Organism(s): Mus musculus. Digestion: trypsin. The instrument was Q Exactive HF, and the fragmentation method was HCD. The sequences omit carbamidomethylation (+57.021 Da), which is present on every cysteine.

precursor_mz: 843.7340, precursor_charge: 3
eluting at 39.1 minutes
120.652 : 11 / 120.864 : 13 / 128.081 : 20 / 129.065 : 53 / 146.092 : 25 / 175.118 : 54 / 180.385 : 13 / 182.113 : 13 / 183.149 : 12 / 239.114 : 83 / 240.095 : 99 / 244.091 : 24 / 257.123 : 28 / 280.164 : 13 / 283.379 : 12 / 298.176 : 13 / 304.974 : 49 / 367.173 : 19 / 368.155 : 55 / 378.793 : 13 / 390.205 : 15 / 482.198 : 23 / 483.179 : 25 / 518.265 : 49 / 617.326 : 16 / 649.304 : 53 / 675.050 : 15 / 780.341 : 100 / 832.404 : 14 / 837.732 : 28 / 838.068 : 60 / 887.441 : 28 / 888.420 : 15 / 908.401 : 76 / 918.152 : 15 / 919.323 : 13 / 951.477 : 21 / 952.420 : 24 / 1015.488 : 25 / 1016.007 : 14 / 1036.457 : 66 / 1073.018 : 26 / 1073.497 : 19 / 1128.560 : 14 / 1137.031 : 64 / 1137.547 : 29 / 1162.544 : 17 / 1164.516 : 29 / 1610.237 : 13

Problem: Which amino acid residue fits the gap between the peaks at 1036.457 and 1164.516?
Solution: The gap amounts to 128.059; the matching residue is glutamine (Q) at residue mass 128.059.

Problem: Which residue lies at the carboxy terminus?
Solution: Arginine [R].

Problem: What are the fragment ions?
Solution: {"175.12": "y1 +R", "390.21": "y3 +QS", "518.27": "y4 +Q", "649.30": "y5 +M", "780.34": "y6 +M", "908.40": "y7 +Q", "1036.46": "y8 +Q", "1164.52": "y9 +Q", "887.44": "y15 2+", "951.48": "y16 2+ +Q", "1015.49": "y17 2+ +Q", "1073.02": "y18 2+ +D", "1137.03": "y19 2+ +Q", "257.12": "b2 +QQ", "239.11": "b2-H2O", "240.10": "b2-NH3", "367.17": "b3-H2O", "368.16": "b3-NH3", "482.20": "b4-H2O", "483.18": "b4-NH3", "952.42": "b8-NH3", "1162.54": "b10-NH3", "837.73": "prec-H2O 3+", "838.07": "prec-NH3 3+", "244.09": "internal QD", "280.16": "internal PLS-H2O", "298.18": "internal PLS"}

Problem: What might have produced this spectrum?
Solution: QQQDQQGRPLSVQQQMMQQSR
P(correct): 99%

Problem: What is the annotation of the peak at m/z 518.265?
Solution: mz=518.265; ion=y4; description=the last 4 residues (QQSR), charge 1+

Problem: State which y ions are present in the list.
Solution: y1, y3, y4, y5, y6, y7, y8, y9, y15, y16, y17, y18 and y19.

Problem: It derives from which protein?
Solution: Trinucleotide repeat-containing gene 6A protein (Tnrc6a, Q3UHK8), residues 1374 to 1394.